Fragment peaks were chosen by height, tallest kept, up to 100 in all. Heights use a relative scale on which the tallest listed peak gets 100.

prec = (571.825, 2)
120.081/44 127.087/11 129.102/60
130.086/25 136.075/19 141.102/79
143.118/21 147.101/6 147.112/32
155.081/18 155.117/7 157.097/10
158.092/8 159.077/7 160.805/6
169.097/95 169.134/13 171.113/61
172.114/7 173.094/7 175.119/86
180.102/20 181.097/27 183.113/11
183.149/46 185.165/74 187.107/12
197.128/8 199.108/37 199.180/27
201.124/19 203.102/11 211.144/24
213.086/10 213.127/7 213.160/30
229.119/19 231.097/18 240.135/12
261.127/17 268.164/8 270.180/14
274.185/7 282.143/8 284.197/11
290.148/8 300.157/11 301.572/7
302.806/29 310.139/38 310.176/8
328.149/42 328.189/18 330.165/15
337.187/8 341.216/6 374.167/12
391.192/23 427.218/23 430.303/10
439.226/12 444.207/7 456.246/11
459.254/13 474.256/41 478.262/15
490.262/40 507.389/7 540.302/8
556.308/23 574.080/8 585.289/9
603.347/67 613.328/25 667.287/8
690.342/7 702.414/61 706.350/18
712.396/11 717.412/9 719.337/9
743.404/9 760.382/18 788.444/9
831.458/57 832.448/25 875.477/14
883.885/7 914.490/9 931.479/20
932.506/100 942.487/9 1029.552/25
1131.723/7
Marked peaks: y1 +R (175.119) | y2 +D (290.148) | y3 +T (391.192) | y4 +V (490.262) | y5 +L (603.347) | y6 +V (702.414) | y7 +E (831.458) | y8 +T (932.506) | y9 +P (1029.552) | b2 +IP (211.144) | b5 +TEV (540.302) | y1-NH3 (158.092) | y3-NH3 (374.167) | y8-H2O (914.490) | a2 (183.149) | a3 (284.197) | int(PTE-H2O) (310.139) | int(PTE) (328.149) | int(TEV) (330.165) | int(PTEV) (427.218)
Candidate peptides:
1) IPTEVLVTDR (0.99)
Molecular formula: C50H87N13O17
Source protein: Type VI secretion system contractile sheath large subunit (PMI0748, B4ET60)
Stretches of unproven order: none

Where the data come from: Species in the dataset: Candida albicans and Proteus mirabilis HI4320. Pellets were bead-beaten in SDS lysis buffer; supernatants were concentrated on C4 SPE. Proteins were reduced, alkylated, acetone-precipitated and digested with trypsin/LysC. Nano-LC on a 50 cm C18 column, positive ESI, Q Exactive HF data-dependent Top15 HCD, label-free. Sample conditions: strain: HI4320; medium: KBM cell culture medium; treatment: none (unconditioned medium); time: 5 h. Digestion protease: trypsin. MS instrument: Q Exactive HF.